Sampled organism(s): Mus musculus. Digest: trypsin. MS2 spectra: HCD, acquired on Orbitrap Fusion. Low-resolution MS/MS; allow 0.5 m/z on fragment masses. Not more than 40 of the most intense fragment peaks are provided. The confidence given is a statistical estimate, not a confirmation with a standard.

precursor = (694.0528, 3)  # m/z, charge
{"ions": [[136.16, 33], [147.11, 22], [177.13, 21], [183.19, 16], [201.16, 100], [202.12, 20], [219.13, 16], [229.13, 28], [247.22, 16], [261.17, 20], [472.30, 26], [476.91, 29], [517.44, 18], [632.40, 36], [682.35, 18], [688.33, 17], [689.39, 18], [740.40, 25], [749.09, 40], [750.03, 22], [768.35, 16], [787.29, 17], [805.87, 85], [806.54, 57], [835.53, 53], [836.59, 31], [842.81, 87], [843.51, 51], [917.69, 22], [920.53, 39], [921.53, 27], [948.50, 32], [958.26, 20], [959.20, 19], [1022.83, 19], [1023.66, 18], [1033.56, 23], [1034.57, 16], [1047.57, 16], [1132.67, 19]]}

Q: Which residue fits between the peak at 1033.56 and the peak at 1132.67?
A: Peak-to-peak difference 99.11; matches valine (V), residue mass 99.07.

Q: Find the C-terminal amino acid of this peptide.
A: Lysine, i.e. K.

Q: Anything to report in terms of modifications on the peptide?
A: No reportable modification.

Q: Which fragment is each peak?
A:
mz,ion
147.11,y1
472.30,y4
517.44,b8++
688.33,y6
740.40,b12++
835.53,y7
836.59,y7 isotope
920.53,b7
921.53,b7 isotope
948.50,y8
1033.56,b8
1034.57,b8 isotope
1047.57,y9
1132.67,b9

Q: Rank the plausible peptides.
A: RVFLFEQIVIFSEPLDK (secure, 99%)

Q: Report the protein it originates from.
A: Triple functional domain protein (Trio, Q0KL02), residues 2187 to 2203.

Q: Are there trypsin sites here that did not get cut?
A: 1, C-terminal to R1.

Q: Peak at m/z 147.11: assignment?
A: m/z 147.11 is identified as y1, representing the last residue (K), charge 1+.

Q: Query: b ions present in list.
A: b7, b8, b9 and b12.